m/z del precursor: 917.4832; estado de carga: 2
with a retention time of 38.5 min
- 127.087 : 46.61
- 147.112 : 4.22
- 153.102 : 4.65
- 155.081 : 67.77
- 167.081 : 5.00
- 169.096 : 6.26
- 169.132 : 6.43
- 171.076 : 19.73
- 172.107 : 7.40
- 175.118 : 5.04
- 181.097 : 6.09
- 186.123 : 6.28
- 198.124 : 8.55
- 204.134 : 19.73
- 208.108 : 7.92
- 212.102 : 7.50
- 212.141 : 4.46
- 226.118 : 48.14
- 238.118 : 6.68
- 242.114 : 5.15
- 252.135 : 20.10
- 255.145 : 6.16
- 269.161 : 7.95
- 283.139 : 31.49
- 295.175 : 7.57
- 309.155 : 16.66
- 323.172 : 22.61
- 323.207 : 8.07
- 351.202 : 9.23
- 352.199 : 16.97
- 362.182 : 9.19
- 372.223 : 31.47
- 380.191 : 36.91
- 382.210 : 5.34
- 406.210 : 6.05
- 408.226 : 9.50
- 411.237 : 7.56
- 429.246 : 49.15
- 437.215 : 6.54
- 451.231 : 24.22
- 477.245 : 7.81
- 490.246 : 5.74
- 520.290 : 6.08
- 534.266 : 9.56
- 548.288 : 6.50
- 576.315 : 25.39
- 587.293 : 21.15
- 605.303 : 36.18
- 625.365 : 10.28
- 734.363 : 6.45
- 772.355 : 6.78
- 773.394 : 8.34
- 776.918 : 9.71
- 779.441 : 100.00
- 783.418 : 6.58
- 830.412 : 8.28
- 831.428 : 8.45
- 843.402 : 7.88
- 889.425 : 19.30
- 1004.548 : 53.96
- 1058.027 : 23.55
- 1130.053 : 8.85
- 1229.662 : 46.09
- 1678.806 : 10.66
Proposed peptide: GPAGPPGAPGAPGAPGPVGPAGK, probability 0.99
Calculated mass: 1832.9533 Da; Bonds covered: 14 of 22; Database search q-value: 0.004; Source protein: Collagen alpha-1(I) chain (COL1A1, P02452); Position in protein: 1040-1062; Organism: Homo sapiens; Neutral mass: 1832.952 Da; Cleavage: one end was not made by the enzyme; Residues whose order the peaks leave open: G1-P2, P9-A11, P12-A14, P15-G16, P17-V18, P20-A21
Assignments: a2 127.087; y1 147.112; b2 155.081; internal PA 169.096; y2-H2O 186.123; a3 198.124; y2 204.134; b3-H2O 208.108; b3 226.118; internal GPP 252.135; a4 255.145; b4 283.139; internal GPPG 309.155; internal PAGP 323.172; internal PGPV 351.202; a5 352.199; b5-H2O 362.182; y4 372.223; b5 380.191; internal PGPVG 408.226; y5 429.246; internal PGAPGA 451.231; b6 477.245; b7 534.266; b8-H2O 587.293; b8 605.303; y7 625.365; y9 779.441; b11 830.412; y12 1004.548; y15 1229.662

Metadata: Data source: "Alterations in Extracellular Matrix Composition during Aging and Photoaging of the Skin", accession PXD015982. Sample: Homo sapiens. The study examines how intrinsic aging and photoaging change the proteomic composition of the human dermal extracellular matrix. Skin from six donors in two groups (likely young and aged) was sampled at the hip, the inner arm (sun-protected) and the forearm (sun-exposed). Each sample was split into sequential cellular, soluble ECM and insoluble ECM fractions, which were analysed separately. Conditions of this sample: material: skin, hip; extract: insoluble ECM fraction (CNBr digest). The peptides result from digestion with trypsin. Measurements were performed with LTQ Orbitrap Velos as the instrument.